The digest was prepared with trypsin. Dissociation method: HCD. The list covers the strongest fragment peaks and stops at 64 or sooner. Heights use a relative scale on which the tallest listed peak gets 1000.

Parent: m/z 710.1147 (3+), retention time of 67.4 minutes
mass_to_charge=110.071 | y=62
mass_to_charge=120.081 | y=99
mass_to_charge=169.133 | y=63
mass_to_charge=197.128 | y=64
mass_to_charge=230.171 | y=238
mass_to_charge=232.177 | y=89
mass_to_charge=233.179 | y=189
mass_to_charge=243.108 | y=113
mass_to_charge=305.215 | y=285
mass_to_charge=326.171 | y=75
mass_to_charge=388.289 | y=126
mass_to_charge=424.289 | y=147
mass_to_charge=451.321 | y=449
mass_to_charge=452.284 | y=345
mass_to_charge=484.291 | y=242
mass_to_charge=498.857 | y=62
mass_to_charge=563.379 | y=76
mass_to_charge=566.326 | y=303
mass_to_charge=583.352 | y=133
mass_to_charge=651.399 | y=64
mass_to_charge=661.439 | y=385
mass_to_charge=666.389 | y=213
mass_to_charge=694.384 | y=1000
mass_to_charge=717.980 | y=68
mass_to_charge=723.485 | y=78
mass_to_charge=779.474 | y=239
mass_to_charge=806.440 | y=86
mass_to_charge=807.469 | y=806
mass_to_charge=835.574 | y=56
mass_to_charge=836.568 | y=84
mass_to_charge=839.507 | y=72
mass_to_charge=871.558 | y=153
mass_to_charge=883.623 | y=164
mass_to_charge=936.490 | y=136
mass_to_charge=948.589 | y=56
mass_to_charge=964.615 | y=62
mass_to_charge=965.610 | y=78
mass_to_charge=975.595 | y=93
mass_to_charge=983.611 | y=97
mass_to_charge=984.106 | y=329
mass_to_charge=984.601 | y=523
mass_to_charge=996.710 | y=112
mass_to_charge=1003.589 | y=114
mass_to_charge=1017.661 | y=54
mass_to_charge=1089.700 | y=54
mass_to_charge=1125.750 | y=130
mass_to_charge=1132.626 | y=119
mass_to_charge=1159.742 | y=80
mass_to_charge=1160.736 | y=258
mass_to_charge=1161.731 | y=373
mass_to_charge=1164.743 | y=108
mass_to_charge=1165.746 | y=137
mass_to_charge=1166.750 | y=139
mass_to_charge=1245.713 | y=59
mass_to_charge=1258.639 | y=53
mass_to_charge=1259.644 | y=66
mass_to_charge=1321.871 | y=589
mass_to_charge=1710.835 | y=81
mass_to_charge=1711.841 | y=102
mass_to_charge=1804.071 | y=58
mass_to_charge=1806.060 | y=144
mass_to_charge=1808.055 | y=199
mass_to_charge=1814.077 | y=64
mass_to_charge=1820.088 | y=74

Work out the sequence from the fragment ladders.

The precursor, m/z 710.1147 with charge state 3+, has neutral mass 2127.322 Da.

We read the y series from the C-terminus, starting from water plus a proton (19.018):
y1 451.321: +432.303 = K(+304.21)
y2 883.623: +432.302 = K(+304.21)
y3 996.710: +113.087 = L/I
y4 1125.750: +129.040 = E
y6 1321.871: +196.121 = maybe P + V; order not shown
Remainder from the last y ion to MH+: 806.46 = a stretch of undetermined residues

b series from the N-terminal end, starting value H+ (1.007):
b1 452.284: +451.277 = F with the terminal +304.21
b2 566.326: +114.042 = N
b3 694.384: +128.058 = Q
b4 807.469: +113.085 = L/I
b6 1003.589: +196.120 = maybe P + V; order not shown
b7 1132.626: +129.037 = E
b8 1245.713: +113.087 = L/I
From the final b ion to the full peptide (MH+, water subtracted): 864.61 = maybe K(+304.21) + K(+304.21)

What the steps support is [+304.2071]-FNQL[196.120 Da]ELK[+304.2071]K[+304.2071]; they leave the rest open. Leu and Ile weigh the same, so both are written L.

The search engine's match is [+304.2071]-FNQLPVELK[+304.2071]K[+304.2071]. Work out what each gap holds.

Gap 196.120 -> PV (196.121)
Calculated mass 2127.324 Da; observed 2127.322 Da.

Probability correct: 99%
Peak annotations:
m/z 451.321: y1
m/z 883.623: y2
m/z 996.710: y3
m/z 498.857: y3++
m/z 1125.750: y4
m/z 563.379: y4++
m/z 1321.871: y6
m/z 661.439: y6++
m/z 717.980: y7++
m/z 452.284: b1
m/z 566.326: b2
m/z 694.384: b3
m/z 807.469: b4
m/z 1003.589: b6
m/z 1132.626: b7
m/z 1245.713: b8
m/z 839.507: b9++
m/z 424.289: a1
m/z 666.389: a3
m/z 779.474: a4
m/z 975.595: a6
m/z 169.133: int PV-CO
m/z 197.128: int PV
m/z 243.108: int NQ
m/z 326.171: int PVE
m/z 871.558: int PVELK[+304.2071]
m/z 120.081: F immonium
m/z 305.215: cleaved tag